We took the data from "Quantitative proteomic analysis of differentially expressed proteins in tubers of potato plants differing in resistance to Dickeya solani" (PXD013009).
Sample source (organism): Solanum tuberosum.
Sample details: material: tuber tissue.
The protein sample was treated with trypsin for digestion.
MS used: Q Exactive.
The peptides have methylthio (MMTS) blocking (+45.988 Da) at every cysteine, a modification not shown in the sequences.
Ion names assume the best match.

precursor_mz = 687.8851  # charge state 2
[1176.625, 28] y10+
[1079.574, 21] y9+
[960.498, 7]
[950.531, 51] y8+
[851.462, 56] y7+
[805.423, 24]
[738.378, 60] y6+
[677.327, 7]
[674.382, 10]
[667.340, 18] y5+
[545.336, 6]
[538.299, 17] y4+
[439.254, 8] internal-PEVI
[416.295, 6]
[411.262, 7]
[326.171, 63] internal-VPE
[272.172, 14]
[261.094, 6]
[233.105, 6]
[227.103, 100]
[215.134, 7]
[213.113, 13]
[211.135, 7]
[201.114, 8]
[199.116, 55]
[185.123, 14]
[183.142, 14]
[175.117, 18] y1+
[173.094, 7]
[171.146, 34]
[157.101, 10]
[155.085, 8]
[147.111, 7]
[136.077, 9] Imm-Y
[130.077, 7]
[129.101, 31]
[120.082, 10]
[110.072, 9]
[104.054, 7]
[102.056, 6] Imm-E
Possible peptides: {"VVPEVIAEYTVR": 0.99}
Molecular formula: C63H103N15O19
Calculated monoisotopic mass: 1373.7555 Da
Explained intensity: 45%
Cleavages seen: 8 of 11
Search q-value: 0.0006
From protein: Fructose-bisphosphate aldolase (Q308A5)
Residues: 238-249
Protein's organism: Solanum tuberosum
Precursor neutral mass: 1373.756 Da